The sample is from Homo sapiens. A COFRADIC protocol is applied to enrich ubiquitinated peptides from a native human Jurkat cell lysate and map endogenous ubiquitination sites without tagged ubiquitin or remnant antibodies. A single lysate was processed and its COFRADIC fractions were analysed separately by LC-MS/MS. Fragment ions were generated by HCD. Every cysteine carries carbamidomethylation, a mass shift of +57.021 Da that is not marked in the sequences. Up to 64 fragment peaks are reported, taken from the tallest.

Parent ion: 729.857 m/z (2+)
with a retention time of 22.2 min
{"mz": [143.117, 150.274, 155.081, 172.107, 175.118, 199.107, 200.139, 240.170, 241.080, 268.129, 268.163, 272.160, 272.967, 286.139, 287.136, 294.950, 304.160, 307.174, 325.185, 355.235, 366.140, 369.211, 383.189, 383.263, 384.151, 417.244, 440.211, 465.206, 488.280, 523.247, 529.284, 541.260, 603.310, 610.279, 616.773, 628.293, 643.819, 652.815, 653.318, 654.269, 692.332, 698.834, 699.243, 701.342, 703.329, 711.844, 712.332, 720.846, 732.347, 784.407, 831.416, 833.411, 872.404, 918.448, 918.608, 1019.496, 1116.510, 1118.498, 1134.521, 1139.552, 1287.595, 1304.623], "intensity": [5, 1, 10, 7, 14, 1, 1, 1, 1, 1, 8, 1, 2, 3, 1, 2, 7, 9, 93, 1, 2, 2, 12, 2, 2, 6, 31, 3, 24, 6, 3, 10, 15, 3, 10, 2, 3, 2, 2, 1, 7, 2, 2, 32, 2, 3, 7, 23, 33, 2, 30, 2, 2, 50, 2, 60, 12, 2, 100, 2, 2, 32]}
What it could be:
1. GPK[Acetyl]DTSVEDALER (99%)
PTMs: acetylation on K3; Formula: C60H99N17O25; Theoretical neutral mass: 1457.6998 Da; Source protein: Large ribosomal subunit protein uL24m (MRPL24, Q96A35); Residues: 173-185; Taxon: Homo sapiens; Observed mass: 1457.699 Da
Identified fragments: {"y10": 1134.521, "b3": 325.185, "y9": 1019.496, "y8": 918.448, "y6": 732.347, "y11": 1304.623, "y12(2+)": 701.342, "b4": 440.211, "y7": 831.416, "y4": 488.280, "precursor-H2O(2+)": 720.846, "y5": 603.310, "y1": 175.118, "internal PK[Acetyl]D": 383.189, "y10-H2O": 1116.510, "b5": 541.260, "b2": 155.081, "b3-H2O": 307.174, "internal PK[Acetyl]": 268.163, "y12-H2O(2+)": 692.332, "y2": 304.160, "y3": 417.244, "b5-H2O": 523.247, "K(ac) immonium": 143.117, "internal K[Acetyl]D": 286.139, "b6-H2O": 610.279, "y11(2+) isotope": 653.318, "b6": 628.293, "y11-NH3": 1287.595, "y11(2+)": 652.815, "y2-NH3": 287.136, "internal PK[Acetyl]-CO": 240.170}